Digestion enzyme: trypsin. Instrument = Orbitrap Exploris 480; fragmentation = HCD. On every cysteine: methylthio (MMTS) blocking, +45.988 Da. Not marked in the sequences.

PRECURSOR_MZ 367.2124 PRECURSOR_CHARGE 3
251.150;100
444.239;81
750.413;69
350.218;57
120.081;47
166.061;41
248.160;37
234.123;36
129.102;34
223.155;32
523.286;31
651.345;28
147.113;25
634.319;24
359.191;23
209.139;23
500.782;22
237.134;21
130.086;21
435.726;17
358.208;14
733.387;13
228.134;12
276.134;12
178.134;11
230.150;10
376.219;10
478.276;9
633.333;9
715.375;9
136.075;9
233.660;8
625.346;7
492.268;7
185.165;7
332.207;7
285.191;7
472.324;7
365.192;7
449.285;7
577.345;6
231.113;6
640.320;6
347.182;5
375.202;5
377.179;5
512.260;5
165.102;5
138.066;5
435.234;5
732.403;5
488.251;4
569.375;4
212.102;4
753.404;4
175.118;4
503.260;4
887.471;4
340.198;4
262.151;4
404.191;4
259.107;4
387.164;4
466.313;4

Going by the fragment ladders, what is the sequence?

For the precursor at m/z 367.2124 in charge state 3+, the neutral mass is 1098.615 Da.

y series, read from the C-terminus, beginning at water plus a proton (19.018):
y1 147.113: +128.095 = K
y2 248.160: +101.047 = T
y3 376.219: +128.059 = Q
y4 523.286: +147.067 = F
y5 651.345: +128.059 = Q
y6 750.413: +99.068 = V
y7 887.471: +137.058 = H
From: last y ion; to: whole peptide (MH+); difference: 212.15 = possibly L/I + V (order not shown)

With a proton (1.007) as the starting point, the b ladder from the N-terminus reads:
b? 350.218: +349.211 = a gap, not read here
b? 449.285: +99.067 = V
b? 577.345: +128.060 = Q

So far the sequence reads <212.15>HVQFQTK, with masses in place of the unread parts.

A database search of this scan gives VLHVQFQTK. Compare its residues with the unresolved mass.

- VL: calculated 212.152, observed 212.15
Whole peptide: calculated 1098.619 Da, measured 1098.615.

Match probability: 0.99
Marked peaks: 147.113 (y1), 248.160 (y2), 376.219 (y3), 523.286 (y4), 651.345 (y5), 750.413 (y6), 887.471 (y7), 444.239 (y7^2+), 500.782 (y8^2+), 350.218 (b3), 449.285 (b4), 577.345 (b5), 129.102 (y1-H2O), 130.086 (y1-NH3), 230.150 (y2-H2O), 358.208 (y3-H2O), 359.191 (y3-NH3), 633.333 (y5-H2O), 634.319 (y5-NH3), 732.403 (y6-H2O), 733.387 (y6-NH3), 435.234 (y7-H2O^2+), 435.726 (y7-NH3^2+), 492.268 (y8-NH3^2+), 332.207 (b3-H2O), 185.165 (a2), 209.139 (internal-HV-CO), 223.155 (internal-LH-CO), 228.134 (internal-VQ), 237.134 (internal-HV), 251.150 (internal-LH), 276.134 (internal-QF), 365.192 (internal-HVQ), 375.202 (internal-VQF), 377.179 (internal-FQT), 404.191 (internal-QFQ), 478.276 (internal-LHVQ), 503.260 (internal-VQFQ), 512.260 (internal-HVQF), 120.081 (imm. F)